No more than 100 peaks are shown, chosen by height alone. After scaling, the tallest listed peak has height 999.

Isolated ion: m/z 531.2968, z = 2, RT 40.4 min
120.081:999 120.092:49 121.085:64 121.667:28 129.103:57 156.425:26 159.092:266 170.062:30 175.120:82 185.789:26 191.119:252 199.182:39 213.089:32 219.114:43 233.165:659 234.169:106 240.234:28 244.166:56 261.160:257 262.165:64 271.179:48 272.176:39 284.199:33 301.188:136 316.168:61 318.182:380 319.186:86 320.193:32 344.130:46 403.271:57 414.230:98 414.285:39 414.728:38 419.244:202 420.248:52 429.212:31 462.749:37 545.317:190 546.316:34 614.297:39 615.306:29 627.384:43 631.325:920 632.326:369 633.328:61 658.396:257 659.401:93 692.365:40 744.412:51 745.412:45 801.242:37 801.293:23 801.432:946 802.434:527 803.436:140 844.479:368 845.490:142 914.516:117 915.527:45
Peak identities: 175.120: y1 +R, 419.244: y3 +MI, 631.325: y5 +PD, 316.168: y5(2+), 744.412: y6 +L, 801.432: y7 +G, 914.516: y8 +L, 261.160: b2 +FL, 318.182: b3 +G, 271.179: y2-NH3, 614.297: y5-NH3, 233.165: a2, 213.089: int. PD, 284.199: int. LGL, 344.130: int. PDM, 120.081: Imm-F, 121.085: Imm-F iso1, 234.169: a2 iso1, 262.165: b2 iso1, 319.186: b3 iso1, 420.248: y3 iso1, 632.326: y5 iso1, 633.328: y5 iso2, 745.412: y6 iso1, 802.434: y7 iso1, 803.436: y7 iso2, 915.527: y8 iso1
Potential peptides: {"FLGLPDMIR": 0.99}
PTMs: none
Chemical formula: C49H80N12O12S
Mass error: +4.8 ppm
Share of listed intensity explained: 71%
Bond coverage: 6 of 8
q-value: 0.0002
Observed mass: 1060.579 Da
Order not fixed by the main ion series: P5-D6, M7-I8

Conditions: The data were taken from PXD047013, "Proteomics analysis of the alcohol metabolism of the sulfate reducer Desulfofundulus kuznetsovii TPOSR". Origin (species): Desulfofundulus sp. TPOSR. Experimental condition: strain: TPOSR (DSM 110707); genome: GCF_011393055.1; material: cells; treatment: lactate (20 mM) as electron donor; time: mid-exponential phase. For digestion, trypsin was used. MS/MS on Orbitrap Exploris 480, fragmentation by HCD.